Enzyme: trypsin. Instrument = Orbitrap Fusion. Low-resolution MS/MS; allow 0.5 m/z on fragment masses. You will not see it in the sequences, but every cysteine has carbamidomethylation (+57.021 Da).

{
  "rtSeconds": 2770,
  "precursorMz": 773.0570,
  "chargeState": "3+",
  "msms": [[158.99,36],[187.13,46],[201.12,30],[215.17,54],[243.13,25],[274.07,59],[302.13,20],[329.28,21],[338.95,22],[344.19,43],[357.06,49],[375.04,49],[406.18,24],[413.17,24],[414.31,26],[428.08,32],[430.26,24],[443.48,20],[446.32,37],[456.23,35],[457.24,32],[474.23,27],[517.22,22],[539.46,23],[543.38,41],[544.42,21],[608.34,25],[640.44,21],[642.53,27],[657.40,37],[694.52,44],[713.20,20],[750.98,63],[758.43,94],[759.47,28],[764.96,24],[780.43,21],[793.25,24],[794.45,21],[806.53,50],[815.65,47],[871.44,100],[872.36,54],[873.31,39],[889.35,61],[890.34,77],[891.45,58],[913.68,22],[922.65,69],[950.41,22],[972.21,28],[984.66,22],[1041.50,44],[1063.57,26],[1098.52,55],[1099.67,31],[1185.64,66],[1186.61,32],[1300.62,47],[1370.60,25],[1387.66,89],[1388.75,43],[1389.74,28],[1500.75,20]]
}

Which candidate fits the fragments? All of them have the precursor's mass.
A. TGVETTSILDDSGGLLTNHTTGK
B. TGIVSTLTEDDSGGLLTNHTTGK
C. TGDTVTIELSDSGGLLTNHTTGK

Answer: C
Matched b and y ions by option: 13 for A, 12 for B and 22 for C.

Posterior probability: 0.99
Interpreted peaks:
mz,ion
406.18,y4
543.38,y5 +H
657.40,y6 +N
329.28,y6^2
758.43,y7 +T
871.44,y8 +L
984.66,y9 +L
1041.50,y10 +G
1098.52,y11 +G
1185.64,y12 +S
1300.62,y13 +D
1387.66,y14 +S
694.52,y14^2
1500.75,y15 +L
750.98,y15^2
815.65,y16^2 +E
922.65,y18^2 +TI
972.21,y19^2 +V
158.99,b2 +TG
274.07,b3 +D
375.04,b4 +T
474.23,b5 +V
780.43,b16^2
1370.60,y14-NH3
913.68,y18-H2O^2
456.23,b5-H2O
759.47,y7 isotope
872.36,y8 isotope
1099.67,y11 isotope
1186.61,y12 isotope
1388.75,y14 isotope